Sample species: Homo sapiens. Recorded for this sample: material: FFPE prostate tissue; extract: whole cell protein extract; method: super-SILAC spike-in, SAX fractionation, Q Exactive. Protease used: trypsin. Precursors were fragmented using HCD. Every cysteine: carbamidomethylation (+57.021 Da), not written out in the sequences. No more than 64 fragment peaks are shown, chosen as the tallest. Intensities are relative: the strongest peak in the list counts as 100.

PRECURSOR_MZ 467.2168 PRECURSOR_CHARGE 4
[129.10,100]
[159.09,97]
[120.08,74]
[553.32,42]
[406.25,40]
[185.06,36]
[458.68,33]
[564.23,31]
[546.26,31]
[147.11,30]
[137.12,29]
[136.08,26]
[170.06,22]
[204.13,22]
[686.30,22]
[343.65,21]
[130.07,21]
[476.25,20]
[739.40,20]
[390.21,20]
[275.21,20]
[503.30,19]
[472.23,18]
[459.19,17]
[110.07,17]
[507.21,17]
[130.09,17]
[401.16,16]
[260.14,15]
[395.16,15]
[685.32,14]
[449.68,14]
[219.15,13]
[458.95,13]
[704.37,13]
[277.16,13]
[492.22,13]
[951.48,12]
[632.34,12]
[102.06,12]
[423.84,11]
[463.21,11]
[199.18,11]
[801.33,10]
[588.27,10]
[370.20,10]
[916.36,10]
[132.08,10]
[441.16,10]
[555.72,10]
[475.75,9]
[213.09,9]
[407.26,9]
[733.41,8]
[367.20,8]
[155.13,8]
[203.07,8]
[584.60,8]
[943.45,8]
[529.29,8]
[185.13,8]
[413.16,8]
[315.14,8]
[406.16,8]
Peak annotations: y1-H2O at 129.10, W immonium at 159.09, F immonium at 120.08, y4 at 553.32, y3 at 406.25, b8++ at 458.68, b10++ at 564.23, y1 at 147.11, Y immonium at 136.08, y5 at 739.40, y2 at 275.21, H immonium at 110.07, b9++ at 507.21, y1-NH3 at 130.09, b7++ at 401.16, int. MK at 260.14, b8-H2O++ at 449.68, y4++ at 277.16, int. YRGD at 492.22, b7 at 801.33, y5++ at 370.20, b8 at 916.36, b10-NH3++ at 555.72, y7++ at 475.75, int. DP at 213.09, a2 at 203.07
Best match: N(deam)DGHYRGDPNWFMKK - 0.95
Mods: deamidation on N1 | Elemental formula: C83H116N24O24S | Calculated mass: 1864.8315 Da | Explained intensity: 56% | Cleavages seen: 8 of 14 | Source protein: Transgelin (TAGLN, Q01995) | Position in protein: 141-155 | Protein's organism: Homo sapiens | Order not shown by the fragments: N1-G7